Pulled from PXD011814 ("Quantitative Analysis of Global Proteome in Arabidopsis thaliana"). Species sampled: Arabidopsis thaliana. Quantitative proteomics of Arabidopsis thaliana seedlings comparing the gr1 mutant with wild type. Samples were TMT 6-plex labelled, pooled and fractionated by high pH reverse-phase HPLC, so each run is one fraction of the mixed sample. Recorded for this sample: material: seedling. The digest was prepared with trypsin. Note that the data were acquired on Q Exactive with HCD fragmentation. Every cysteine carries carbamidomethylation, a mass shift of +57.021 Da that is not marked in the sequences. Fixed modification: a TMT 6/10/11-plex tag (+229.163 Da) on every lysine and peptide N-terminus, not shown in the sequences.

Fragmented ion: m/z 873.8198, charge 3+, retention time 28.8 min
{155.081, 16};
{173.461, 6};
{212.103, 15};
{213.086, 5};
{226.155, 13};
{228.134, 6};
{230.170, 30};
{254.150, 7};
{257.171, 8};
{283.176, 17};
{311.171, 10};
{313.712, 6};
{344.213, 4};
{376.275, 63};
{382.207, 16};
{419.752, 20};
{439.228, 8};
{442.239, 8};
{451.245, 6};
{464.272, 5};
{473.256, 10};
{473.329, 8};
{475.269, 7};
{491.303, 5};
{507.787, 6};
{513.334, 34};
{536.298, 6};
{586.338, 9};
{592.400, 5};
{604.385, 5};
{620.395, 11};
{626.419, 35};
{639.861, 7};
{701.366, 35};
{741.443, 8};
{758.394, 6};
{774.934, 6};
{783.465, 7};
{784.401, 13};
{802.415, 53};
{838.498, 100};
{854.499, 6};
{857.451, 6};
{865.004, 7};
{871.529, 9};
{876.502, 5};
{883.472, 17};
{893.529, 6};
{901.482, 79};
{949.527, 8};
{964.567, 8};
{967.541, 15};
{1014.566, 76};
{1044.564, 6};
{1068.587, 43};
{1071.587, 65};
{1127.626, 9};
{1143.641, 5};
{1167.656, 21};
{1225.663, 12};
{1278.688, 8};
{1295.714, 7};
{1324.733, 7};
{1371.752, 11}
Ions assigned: y1 +K (376.275), y2 +H (513.334), y2 2+ (257.171), y3 +L (626.419), y3 2+ (313.712), y4 +D (741.443), y5 +P (838.498), y5 2+ (419.752), y6 +E (967.541), y7 +T (1068.587), y8 +V (1167.656), y9 +Q (1295.714), y12 2+ +PGV (774.934), b1 +N (344.213), b2 +E (473.256), b3 +L (586.338), b4 +D (701.366), b5 +T (802.415), b6 +V (901.482), b7 +L (1014.566), b8 +G (1071.587), b10 +PG (1225.663), b11 +V (1324.733), y6-H2O (949.527), y6-H2O 2+ (475.269), y9-NH3 (1278.688), b5-H2O (784.401), b6-H2O (883.472), GP internal (155.081), GPG internal (212.103), PD internal (213.086), VQ internal (228.134), PGV internal (254.150), GPGV internal (311.171), PGVQ internal (382.207), cleaved tag (230.170)
Ranking:
#1 NELDTVLGPGVQVTEPDLHK	65%
#2 NEIDTVLGPGVQVTEPDLHK	35%
The sequence fits with Ile and with Leu.
Precursor neutral mass: 2618.438 Da